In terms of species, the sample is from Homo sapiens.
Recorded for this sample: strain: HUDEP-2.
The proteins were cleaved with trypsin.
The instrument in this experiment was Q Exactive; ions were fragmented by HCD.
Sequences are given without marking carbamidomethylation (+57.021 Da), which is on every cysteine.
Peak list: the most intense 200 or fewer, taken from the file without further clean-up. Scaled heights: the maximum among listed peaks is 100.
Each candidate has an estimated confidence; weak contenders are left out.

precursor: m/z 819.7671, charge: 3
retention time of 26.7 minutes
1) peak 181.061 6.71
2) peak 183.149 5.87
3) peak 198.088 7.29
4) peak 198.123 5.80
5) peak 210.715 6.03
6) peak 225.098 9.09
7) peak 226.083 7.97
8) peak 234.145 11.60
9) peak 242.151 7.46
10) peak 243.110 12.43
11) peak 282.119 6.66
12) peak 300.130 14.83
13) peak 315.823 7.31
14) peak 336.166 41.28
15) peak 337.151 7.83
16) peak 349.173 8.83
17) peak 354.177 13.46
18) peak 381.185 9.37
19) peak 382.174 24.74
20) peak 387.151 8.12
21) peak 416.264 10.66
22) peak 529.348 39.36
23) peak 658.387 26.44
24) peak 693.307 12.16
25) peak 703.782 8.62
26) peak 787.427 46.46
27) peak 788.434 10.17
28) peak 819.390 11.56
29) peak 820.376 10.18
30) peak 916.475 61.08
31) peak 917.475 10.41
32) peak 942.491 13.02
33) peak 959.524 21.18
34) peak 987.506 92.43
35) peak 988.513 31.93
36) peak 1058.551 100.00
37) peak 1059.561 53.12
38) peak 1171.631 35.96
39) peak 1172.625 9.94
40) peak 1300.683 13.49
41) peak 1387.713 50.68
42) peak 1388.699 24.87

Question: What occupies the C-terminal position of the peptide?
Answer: Arginine (R).

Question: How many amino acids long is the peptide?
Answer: 21 residues.

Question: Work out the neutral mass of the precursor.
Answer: (m/z − 1.00728) × 3 = 2456.279 Da.

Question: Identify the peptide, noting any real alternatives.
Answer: KVNTLQEEKSELAAEEEIQLR
Confidence: confident, 99%

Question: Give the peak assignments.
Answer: y3 +QLR = 416.26, y4 +I = 529.35, y5 +E = 658.39, y6 +E = 787.43, y7 +E = 916.48, y8 +A = 987.51, y9 +A = 1058.55, y10 +L = 1171.63, y11 +E = 1300.68, y12 +S = 1387.71, b8 = 942.49, int(LQ) = 242.15, int(QEE) = 387.15, y6 M+1 = 788.43, y7 M+1 = 917.48, y8 M+1 = 988.51, y9 M+1 = 1059.56, y10 M+1 = 1172.63